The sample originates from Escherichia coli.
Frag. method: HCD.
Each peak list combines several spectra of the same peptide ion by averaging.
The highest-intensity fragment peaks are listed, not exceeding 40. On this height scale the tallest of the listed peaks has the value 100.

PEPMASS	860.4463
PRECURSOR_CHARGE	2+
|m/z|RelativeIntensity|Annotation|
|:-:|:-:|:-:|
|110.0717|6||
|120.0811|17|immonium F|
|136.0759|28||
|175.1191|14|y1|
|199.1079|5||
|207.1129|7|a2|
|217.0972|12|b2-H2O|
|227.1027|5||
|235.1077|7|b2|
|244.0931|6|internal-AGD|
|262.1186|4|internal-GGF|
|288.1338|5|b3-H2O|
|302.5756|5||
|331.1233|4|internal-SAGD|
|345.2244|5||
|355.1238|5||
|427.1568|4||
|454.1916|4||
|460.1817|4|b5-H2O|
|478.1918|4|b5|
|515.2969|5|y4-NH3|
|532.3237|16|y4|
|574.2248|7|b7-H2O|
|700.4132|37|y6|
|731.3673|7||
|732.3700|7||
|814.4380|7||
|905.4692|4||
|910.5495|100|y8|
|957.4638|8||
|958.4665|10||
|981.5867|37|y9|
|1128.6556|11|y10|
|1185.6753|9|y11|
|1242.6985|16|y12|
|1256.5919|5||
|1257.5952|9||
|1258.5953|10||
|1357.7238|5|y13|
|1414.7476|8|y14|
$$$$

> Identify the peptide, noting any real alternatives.
1. FSAGDGGFAPLPAPLFR (prob. 0.99)

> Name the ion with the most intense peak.
The m/z 910.5495 peak is y8, meaning the last 8 residues (PLPAPLFR), charge 1+.